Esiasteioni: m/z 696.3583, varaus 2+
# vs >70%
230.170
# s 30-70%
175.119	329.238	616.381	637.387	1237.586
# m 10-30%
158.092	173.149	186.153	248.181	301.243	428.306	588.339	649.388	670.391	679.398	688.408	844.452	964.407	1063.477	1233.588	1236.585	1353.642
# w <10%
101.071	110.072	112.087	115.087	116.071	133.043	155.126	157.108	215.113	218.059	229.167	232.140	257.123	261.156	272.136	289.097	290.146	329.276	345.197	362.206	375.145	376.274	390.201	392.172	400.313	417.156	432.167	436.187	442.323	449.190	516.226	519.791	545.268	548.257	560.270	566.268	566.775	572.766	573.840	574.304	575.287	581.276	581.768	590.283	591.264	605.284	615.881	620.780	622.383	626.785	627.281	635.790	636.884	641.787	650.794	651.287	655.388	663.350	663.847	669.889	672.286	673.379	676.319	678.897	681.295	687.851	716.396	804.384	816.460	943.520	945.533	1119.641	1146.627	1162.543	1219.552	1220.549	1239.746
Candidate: (+229.16)-VVC(+57.02)QQVGC(+57.02)GR, 99%
Mods: a TMT 6/10/11-plex tag on the N-terminus, carbamidomethylation on C3 and carbamidomethylation on C8; Theoretical neutral mass: 1390.7012 Da; Precursor error: +0.6 ppm; Intensity explained: 42%; Bonds covered: 9 of 9; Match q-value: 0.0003; Protein match: Apoptosis inhibitor of macrophage (CD5L, W8VYQ1); Residues: 166-175; Order not shown by the fragments: none
Fragment annotation:
mz,ion
230.170,tag ion
329.238,b1
175.119,y1
301.243,a1
1063.477,y9
428.306,b2
964.407,y8
844.452,b5
158.092,y1-NH3
588.339,b3
112.087,immonium R-NH3
449.190,y4
716.396,b4
133.043,immonium C(cam)
548.257,y5
101.071,immonium Q
215.113,y2-NH3
375.145,y3-NH3
417.156,internal C(+57.02)QQ
804.384,y7
432.167,y4-NH3
816.460,a5
943.520,b6
232.140,y2
157.108,y1-H2O
516.226,internal VC(+57.02)QQ
687.851,prec-NH3^2
676.319,y6
400.313,a2
392.172,y3

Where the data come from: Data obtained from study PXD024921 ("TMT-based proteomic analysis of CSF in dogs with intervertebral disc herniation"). Species sampled: Canis lupus familiaris. Sample conditions: material: cerebrospinal fluid; multiplexed groups: intervertebral disc herniation and healthy control, with pooled internal standard. Digestion: trypsin. Spectra were acquired on Q Exactive Plus.